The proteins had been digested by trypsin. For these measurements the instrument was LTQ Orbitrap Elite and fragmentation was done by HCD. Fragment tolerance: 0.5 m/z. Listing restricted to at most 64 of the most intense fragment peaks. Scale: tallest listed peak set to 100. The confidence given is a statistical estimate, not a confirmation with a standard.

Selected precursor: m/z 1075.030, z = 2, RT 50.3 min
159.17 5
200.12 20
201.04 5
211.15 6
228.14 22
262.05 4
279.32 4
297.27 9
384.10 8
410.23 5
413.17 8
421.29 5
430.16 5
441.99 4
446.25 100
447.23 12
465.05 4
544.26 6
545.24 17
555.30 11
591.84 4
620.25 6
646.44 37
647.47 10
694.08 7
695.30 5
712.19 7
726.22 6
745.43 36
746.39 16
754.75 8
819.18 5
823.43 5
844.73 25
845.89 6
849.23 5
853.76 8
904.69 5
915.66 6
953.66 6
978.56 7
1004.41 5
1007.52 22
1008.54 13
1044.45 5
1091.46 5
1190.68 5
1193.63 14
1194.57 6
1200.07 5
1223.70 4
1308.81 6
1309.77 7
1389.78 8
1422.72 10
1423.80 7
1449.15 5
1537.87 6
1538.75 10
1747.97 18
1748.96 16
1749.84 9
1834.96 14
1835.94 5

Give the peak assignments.
y(2)+ 262.05 | y(4)+ 446.25 | y(5)+ 545.24 | y(6)+ 646.44 | y(7)+ 745.43 | y(9)+ 1007.52 | y(10)+ 1193.63 | y(11)+ 1308.81 | y(12)+ 1422.72 | y(13)+ 1537.87 | y(15)+ 1747.97 | y(16)+ 1834.96 | b(2)+ 228.14 | b(2)-NH3+ 211.15 | b(3)-H2O+ 297.27 | b(4)-H2O+ 384.10 | b(8)-H2O+ 823.43 | a(2)+ 200.12 | immonium W 159.17 | y(4)+ 13C 447.23 | y(6)+ 13C 647.47 | y(7)+ 13C 746.39 | y(9)+ 13C 1008.54 | y(10)+ 13C 1194.57 | y(12)+ 13C 1423.80 | y(15)+ 13C 1748.96 | y(16)+ 13C 1835.94

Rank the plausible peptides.
NLSSPIDNDWYVVTVPSSR
Confidence: confident

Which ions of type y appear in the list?
y2, y4, y5, y6, y7, y9, y10, y11, y12, y13, y15 and y16.

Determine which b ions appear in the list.
b2.

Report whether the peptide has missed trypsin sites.
Zero missed sites.